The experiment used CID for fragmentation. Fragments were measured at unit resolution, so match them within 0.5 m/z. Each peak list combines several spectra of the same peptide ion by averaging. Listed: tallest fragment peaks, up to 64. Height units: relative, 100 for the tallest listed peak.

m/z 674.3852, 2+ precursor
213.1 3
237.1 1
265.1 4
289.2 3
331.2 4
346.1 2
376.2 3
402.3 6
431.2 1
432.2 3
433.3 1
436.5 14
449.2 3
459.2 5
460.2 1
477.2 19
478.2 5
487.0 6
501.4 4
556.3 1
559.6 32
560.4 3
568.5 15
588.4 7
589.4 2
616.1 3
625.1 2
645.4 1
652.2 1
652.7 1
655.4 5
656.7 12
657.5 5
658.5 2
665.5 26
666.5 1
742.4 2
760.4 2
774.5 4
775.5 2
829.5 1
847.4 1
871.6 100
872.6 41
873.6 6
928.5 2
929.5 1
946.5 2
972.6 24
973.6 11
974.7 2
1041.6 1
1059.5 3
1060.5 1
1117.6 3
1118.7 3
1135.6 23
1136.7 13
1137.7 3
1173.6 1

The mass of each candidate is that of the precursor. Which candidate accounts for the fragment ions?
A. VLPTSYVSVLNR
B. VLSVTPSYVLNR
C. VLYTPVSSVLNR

Pick C, VLYTPVSSVLNR.

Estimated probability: 99%
Marked peaks:
213.1  b2
289.2  y2
376.2  b3
402.3  y3
436.5  y8²⁺
459.2  b4-H2O
460.2  b4-H2O M+1
477.2  b4
478.2  b4 M+1
487.0  y9²⁺
501.4  y4
559.6  y10-H2O²⁺
568.5  y10²⁺
588.4  y5
589.4  y5 M+1
655.4  b6-H2O
665.5  parent-H2O²⁺
742.4  b7-H2O
774.5  y7
775.5  y7 M+1
829.5  b8-H2O
871.6  y8
872.6  y8 M+1
928.5  b9-H2O
929.5  b9-H2O M+1
972.6  y9
973.6  y9 M+1
1117.6  y10-H2O
1135.6  y10
1136.7  y10 M+1